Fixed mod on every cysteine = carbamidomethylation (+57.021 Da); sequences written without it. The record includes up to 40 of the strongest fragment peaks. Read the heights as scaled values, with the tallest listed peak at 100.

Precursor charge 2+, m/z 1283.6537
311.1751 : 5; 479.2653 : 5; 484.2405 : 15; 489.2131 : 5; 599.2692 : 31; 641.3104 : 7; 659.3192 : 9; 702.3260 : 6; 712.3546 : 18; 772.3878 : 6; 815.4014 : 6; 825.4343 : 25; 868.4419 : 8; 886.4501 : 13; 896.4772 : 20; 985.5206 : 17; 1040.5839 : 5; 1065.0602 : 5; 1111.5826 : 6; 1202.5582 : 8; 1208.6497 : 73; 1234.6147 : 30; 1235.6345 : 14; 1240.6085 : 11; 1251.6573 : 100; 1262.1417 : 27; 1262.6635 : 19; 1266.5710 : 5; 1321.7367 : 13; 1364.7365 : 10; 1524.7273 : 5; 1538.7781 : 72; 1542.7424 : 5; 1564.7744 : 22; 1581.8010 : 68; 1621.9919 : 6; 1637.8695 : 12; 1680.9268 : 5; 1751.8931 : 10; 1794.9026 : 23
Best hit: none found
Precursor neutral mass: 2565.293 Da

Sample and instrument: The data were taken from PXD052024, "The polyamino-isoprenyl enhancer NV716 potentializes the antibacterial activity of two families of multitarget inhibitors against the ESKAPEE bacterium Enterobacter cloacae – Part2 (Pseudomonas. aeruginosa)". Derived from Pseudomonas aeruginosa BWHPSA046. Protease for the digest: trypsin. The experiment used Q Exactive Plus as its mass spectrometer. Multiply charged fragments may be listed at their singly charged m/z, since the data were charge-deconvoluted.